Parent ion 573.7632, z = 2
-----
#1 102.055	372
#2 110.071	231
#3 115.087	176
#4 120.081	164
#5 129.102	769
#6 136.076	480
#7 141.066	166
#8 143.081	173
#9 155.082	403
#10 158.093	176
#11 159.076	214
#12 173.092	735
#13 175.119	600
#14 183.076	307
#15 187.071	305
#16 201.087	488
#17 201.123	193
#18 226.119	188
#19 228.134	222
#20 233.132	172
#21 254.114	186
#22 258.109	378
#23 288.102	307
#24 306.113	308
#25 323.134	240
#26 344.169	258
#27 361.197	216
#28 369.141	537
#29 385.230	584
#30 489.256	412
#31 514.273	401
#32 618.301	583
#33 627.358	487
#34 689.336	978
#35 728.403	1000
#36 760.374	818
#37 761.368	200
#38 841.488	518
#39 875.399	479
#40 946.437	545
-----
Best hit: EAADAAEQWR
P(correct): 0.99
Modified residues: none
Backbone bonds with an ion: 8 of 9
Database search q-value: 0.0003
Measured neutral mass: 1145.512 Da
Marked peaks:
-----
#1 102.055	372 a1+
#2 110.071	231 ?
#3 115.087	176 AA-CO internal
#4 120.081	164 ?
#5 129.102	769 ?
#6 136.076	480 ?
#7 141.066	166 ?
#8 143.081	173 AA internal
#9 155.082	403 ?
#10 158.093	176 y1-NH3+
#11 159.076	214 AD-CO internal
#12 173.092	735 a2+
#13 175.119	600 y1+
#14 183.076	307 b2-H2O+
#15 187.071	305 AD internal
#16 201.087	488 b2+
#17 201.123	193 ?
#18 226.119	188 ?
#19 228.134	222 ?
#20 233.132	172 ?
#21 254.114	186 b3-H2O+
#22 258.109	378 EQ internal
#23 288.102	307 ?
#24 306.113	308 ?
#25 323.134	240 ?
#26 344.169	258 y2-NH3+
#27 361.197	216 y2+
#28 369.141	537 b4-H2O+
#29 385.230	584 ?
#30 489.256	412 y3+
#31 514.273	401 ?
#32 618.301	583 y4+
#33 627.358	487 ?
#34 689.336	978 y5+
#35 728.403	1000 ?
#36 760.374	818 y6+
#37 761.368	200 ?
#38 841.488	518 ?
#39 875.399	479 y7+
#40 946.437	545 y8+
-----

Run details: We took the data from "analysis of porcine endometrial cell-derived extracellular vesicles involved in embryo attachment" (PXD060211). Organism: Sus scrofa domesticus. The sample: strain: primary endometrial cells; material: extracellular vesicles from cell culture medium; medium: DMEM without fetal bovine serum. The enzyme used for digestion was trypsin. MS instrument: Q Exactive.